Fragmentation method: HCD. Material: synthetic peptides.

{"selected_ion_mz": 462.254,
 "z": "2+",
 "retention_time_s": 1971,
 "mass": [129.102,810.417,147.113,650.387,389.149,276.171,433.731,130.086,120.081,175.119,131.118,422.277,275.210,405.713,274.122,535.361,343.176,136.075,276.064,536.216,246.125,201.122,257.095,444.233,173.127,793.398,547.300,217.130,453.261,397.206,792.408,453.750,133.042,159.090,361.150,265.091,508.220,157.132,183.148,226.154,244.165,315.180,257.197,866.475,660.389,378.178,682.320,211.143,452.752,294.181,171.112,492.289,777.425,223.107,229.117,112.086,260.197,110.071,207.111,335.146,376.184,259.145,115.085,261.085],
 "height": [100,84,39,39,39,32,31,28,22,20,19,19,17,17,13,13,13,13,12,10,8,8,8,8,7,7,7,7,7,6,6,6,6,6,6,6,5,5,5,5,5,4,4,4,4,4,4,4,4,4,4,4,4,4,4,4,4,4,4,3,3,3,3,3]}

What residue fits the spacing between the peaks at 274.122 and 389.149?
Difference 115.027, in line with aspartate (D) (residue mass 115.027).

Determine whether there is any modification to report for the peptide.
Yes, the peptide carries carbamidomethylation on C2.

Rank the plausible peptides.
{"IC[+57.0215]DIFKK": "near certain"}

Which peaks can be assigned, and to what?
y1-H2O = 129.102, y6 = 810.417, y1 = 147.113, y5 = 650.387, b3 = 389.149, FK internal = 276.171, y1-NH3 = 130.086, immonium F = 120.081, y3 = 422.277, y2 = 275.210, y6 2+ = 405.713, b2 = 274.122, y4 = 535.361, C[+57.0215]D internal = 276.064, C[+57.0215]DIF internal = 536.216, a2 = 246.125, DI-CO internal = 201.122, y6-NH3 = 793.398, y6-H2O = 792.408, immonium C(cam) = 133.042, a3 = 361.150, y2-H2O = 257.197, DI internal = 229.117, DIF internal = 376.184

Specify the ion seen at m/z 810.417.
Assignment for m/z 810.417: y6, i.e. the last 6 residues (CDIFKK), charge 1+.